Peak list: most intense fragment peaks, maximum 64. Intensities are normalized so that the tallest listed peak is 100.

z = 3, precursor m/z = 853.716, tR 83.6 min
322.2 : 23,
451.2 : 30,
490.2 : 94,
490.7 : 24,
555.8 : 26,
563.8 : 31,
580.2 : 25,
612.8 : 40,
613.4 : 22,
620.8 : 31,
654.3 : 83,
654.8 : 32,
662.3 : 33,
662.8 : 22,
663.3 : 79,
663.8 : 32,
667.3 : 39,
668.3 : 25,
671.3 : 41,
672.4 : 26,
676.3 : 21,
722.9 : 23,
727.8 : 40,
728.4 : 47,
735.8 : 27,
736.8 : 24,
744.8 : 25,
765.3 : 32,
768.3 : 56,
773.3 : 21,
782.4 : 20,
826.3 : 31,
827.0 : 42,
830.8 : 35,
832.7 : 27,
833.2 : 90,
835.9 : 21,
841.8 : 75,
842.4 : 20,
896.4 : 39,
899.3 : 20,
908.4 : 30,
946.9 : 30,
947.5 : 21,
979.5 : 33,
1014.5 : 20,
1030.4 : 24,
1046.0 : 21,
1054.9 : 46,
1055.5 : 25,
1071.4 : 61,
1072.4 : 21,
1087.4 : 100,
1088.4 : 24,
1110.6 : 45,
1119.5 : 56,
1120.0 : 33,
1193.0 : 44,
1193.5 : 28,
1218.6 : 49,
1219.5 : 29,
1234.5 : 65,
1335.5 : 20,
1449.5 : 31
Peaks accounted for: 322.2 [y2], 451.2 [y3], 580.2 [y4], 667.3 [y5], 768.3 [y6], 899.3 [y7], 1014.5 [y8], 1071.4 [y9], 1218.6 [y10], 826.3 [y14++], 676.3 [b3], 908.4 [b5], 979.5 [b6], 490.2 [b6++], 563.8 [b7++], 620.8 [b8++], 671.3 [b9++], 744.8 [b10++], 773.3 [b11++], 830.8 [b12++], 896.4 [b13++], 946.9 [b14++], 1054.9 [b16++], 1119.5 [b17++], 1193.0 [b18++], 735.8 [b10-H2O++], 1046.0 [b16-H2O++], 1110.6 [b17-H2O++], 662.8 [b9-NH3++ or b9-H2O++], 1072.4 [y9 13C], 1219.5 [y10 13C]
Top candidate: [+304.2071]-HSFTMAM[+15.9949]NTFGDMTSEEFR, leaning; else [+304.2071]-HSFTMAMNTFGDM[+15.9949]TSEEFR, doubtful
These differ only in where the modification sits.

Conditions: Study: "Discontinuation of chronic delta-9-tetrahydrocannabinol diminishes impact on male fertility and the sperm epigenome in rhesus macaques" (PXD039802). The material is from Macaca mulatta. Experimental condition: run type: fraction series; material: seminal fluid; mixed conditions: pre-THC, moderate THC, heavy THC and post-discontinuation samples plus pooled reference. The enzyme used for digestion was trypsin. Spectra from Orbitrap Fusion. Fragments were measured at unit resolution, so match them within 0.5 m/z.